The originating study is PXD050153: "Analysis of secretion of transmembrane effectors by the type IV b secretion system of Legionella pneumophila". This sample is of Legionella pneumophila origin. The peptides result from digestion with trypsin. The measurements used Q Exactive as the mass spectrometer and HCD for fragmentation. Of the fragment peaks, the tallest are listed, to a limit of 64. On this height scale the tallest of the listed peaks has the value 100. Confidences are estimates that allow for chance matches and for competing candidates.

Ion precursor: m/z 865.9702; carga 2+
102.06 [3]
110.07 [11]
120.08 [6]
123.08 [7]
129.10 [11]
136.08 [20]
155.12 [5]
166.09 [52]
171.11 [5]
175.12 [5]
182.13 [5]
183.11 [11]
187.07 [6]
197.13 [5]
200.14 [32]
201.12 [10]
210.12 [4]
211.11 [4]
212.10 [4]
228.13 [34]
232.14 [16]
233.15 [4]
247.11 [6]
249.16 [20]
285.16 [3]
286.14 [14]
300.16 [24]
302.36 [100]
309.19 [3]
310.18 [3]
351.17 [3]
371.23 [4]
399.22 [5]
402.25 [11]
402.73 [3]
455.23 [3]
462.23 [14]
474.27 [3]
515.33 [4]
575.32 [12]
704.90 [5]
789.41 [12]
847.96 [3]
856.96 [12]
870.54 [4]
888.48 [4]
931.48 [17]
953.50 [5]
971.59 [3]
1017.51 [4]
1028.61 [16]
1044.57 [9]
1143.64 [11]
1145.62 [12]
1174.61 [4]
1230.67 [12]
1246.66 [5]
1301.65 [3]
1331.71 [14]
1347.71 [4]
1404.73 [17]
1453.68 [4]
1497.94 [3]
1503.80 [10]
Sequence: QVVGTTTLDQIITEGR
How sure: 99%
PTMs: none | Formula: C73H127N21O27 | Calculated monoisotopic mass: 1729.9210 Da | Explained intensity: 31% | Bond coverage: 11 of 15 | Source protein: Protein HflK (hflK, A0A378K252) | Position in protein: 171-186 | Taxon: Legionella pneumophila | Neutral mass: 1729.926 Da | Order taken from the database: Q1-V2, D9-I11, T13-E14
Annotated peaks:
imm E: 102.06
y1: 175.12
a2: 200.14
b2-H2O: 210.12
b2-NH3: 211.11
b2: 228.13
y2: 232.14
b3-H2O: 309.19
b3-NH3: 310.18
y4: 462.23
y5: 575.32
p-H2O^2: 856.96
y8: 931.48
y9: 1044.57
y10: 1145.62
y11: 1246.66
y12: 1347.71
y13: 1404.73
y14: 1503.80
Probably co-isolated: YISFDDTVTVDDIAR, 2+, precursor 865.42. Ions: y4 474.27, y7 789.41, y8 888.48, y13 1453.68